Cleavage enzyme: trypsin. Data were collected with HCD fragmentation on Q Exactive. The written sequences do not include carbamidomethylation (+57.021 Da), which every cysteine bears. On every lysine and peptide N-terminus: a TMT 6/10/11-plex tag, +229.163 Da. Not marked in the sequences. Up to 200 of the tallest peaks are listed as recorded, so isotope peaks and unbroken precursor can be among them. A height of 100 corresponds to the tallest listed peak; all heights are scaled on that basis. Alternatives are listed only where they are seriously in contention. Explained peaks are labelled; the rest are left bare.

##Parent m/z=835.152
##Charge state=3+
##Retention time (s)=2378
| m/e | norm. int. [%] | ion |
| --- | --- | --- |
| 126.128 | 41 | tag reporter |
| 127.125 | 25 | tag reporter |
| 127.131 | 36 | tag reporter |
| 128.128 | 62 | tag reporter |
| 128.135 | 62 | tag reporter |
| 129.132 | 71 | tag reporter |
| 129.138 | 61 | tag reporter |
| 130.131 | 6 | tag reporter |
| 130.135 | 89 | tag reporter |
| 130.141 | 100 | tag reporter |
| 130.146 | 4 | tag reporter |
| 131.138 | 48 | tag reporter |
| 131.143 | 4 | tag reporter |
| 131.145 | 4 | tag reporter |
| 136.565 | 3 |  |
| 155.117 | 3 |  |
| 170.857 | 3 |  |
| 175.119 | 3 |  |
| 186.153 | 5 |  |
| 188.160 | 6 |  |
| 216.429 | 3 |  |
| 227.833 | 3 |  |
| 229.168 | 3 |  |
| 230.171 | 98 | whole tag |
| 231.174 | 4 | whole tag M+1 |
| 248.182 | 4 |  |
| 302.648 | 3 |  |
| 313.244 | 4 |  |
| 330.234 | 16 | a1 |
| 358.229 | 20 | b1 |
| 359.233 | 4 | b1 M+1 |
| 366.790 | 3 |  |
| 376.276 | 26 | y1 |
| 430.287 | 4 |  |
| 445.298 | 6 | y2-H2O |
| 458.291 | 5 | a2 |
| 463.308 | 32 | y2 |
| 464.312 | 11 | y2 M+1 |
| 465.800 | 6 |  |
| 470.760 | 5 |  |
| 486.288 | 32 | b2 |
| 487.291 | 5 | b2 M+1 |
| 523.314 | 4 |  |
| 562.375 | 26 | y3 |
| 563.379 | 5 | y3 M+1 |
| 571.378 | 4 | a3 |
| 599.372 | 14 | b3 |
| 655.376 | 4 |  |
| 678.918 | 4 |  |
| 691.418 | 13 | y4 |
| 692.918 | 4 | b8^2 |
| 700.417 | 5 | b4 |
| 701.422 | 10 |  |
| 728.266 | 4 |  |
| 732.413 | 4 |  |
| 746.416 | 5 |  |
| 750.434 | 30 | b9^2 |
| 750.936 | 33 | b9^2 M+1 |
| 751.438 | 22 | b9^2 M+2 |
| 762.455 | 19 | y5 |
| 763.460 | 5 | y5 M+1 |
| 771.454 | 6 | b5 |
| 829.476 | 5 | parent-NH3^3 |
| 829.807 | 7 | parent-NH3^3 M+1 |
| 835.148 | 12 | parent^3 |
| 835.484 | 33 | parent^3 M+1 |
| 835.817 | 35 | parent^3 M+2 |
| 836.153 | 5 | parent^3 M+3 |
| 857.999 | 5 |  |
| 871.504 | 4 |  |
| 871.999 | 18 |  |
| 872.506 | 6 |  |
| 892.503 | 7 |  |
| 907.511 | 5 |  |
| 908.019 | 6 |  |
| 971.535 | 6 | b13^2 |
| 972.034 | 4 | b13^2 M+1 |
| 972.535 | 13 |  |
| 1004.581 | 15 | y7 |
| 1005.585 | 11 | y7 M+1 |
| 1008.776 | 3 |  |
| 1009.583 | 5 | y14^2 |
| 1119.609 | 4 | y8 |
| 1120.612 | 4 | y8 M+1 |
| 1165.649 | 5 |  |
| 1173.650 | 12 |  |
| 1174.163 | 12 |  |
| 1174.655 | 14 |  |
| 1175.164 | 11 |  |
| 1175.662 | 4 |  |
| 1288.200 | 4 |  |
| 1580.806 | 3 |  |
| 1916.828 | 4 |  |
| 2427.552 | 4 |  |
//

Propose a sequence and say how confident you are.
QQITAQKQDLEAEVSK [99%]

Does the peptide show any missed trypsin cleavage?
After K7; 1 in total.

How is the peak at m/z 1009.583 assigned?
You are looking at y14^2 at m/z 1009.583, which corresponds to the last 14 residues (ITAQKQDLEAEVSK), charge 2+.

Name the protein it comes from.
Protein diaphanous homolog 1 (Diaph1, O08808), residues 519 to 534.